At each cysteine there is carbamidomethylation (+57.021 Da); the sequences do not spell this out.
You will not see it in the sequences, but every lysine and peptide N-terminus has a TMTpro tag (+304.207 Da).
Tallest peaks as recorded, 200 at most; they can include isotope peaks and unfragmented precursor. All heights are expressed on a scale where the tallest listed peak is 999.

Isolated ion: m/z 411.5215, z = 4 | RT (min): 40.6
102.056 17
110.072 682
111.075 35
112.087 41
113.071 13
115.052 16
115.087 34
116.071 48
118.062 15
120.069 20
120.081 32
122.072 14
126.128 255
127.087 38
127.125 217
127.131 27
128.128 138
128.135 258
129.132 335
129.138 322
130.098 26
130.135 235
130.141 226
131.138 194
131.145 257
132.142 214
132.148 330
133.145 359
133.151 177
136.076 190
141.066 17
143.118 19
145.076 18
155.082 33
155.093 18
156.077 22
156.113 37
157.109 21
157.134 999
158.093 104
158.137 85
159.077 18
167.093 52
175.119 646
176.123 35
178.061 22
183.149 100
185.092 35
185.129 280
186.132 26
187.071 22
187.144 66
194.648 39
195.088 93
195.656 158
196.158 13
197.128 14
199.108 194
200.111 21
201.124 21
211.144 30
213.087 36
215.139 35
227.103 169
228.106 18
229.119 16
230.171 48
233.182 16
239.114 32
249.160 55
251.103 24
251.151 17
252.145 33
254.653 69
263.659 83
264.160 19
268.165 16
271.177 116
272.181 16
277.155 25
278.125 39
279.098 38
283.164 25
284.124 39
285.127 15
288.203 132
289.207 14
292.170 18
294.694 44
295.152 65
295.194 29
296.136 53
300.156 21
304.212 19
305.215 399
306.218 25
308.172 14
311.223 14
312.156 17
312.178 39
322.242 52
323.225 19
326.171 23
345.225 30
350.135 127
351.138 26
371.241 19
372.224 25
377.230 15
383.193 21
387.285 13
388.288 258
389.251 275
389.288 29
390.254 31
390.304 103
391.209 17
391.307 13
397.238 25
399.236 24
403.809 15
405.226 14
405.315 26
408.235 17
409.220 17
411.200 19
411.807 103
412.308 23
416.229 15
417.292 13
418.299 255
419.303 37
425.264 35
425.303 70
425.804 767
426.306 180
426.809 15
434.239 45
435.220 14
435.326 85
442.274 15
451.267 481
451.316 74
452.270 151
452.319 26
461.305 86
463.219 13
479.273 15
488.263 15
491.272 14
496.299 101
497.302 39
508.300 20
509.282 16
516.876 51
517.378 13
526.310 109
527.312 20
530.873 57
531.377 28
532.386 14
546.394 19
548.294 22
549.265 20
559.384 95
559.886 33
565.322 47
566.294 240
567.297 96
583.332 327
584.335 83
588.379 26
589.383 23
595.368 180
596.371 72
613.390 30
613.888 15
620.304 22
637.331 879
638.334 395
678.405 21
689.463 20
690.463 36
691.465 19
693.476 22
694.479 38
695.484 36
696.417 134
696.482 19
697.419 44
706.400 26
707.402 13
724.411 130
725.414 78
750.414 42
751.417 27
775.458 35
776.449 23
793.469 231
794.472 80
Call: IKPLGHTLR
Est. probability: 99%
Modified residues: only the fixed ones
Precursor error: +1.8 ppm
Share of listed intensity explained: 55%
Bond coverage: 8 of 8
From protein: Dolichol kinase (DOLK, Q9UPQ8)
Measured neutral mass: 1642.057 Da
Order not shown by the fragments: none
Ions assigned: y1 (175.12) | y2 (288.20) | y3 (389.25) | y4 (526.31) | y4 2+ (263.66) | y5 (583.33) | y5 2+ (292.17) | y6 (696.42) | y7 (793.47) | y7 2+ (397.24) | y8 2+ (613.39) | b1 (418.30) | b2 2+ (425.80) | b4 2+ (530.87) | b5 2+ (559.38) | y1-H2O (157.11) | y1-NH3 (158.09) | y2-NH3 (271.18) | y3-H2O (371.24) | y3-NH3 (372.22) | y4-H2O (508.30) | y4-NH3 (509.28) | y4-H2O 2+ (254.65) | y5-H2O (565.32) | y5-H2O 2+ (283.16) | y6-H2O (678.41) | y7-H2O (775.46) | y7-NH3 (776.45) | b2-NH3 2+ (417.29) | a1 (390.30) | int GH-CO (167.09) | int PL-CO (183.15) | int TL-CO (187.14) | int GH (195.09) | int TL-H2O (197.13) | int PL (211.14) | int TL (215.14) | int HT (239.11) | int PLG (268.17) | int GHT-H2O (278.13) | int GHT (296.14) | int LGH (308.17) | int PLGH (405.23) | int LGHT (409.22) | immonium H (110.07) | immonium R-NH3 (112.09) | whole tag (305.22) | reporter ion (126.13) | reporter ion (127.13) | reporter ion (127.13) | reporter ion (128.13) | reporter ion (128.14) | reporter ion (129.13) | reporter ion (129.14) | reporter ion (130.14) | reporter ion (130.14) | reporter ion (131.14) | reporter ion (131.15) | reporter ion (132.14) | reporter ion (132.15) | reporter ion (133.15) | reporter ion (133.15) | immonium H 13C (111.08) | y1 13C (176.12) | y4 2+ 13C (264.16) | y2-NH3 13C (272.18) | y2 13C (289.21) | whole tag 13C (306.22) | y3 13C (390.25) | a1 13C (391.31) | b1 13C (419.30) | b2 2+ 13C (426.31) | b2 2+ 13C2 (426.81) | y4 13C (527.31) | b4 2+ 13C (531.38) | b5 2+ 13C (559.89) | y5 13C (584.34) | y8 2+ 13C (613.89) | y6 13C (697.42) | y7 13C (794.47)

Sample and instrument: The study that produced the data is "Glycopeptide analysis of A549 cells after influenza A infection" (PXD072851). Recorded for this sample: organism: Homo sapiens; influenza A virus; strain: A549; material: cells; fraction: F13. Protein digestion was performed with trypsin. Peptide fragmentation: HCD.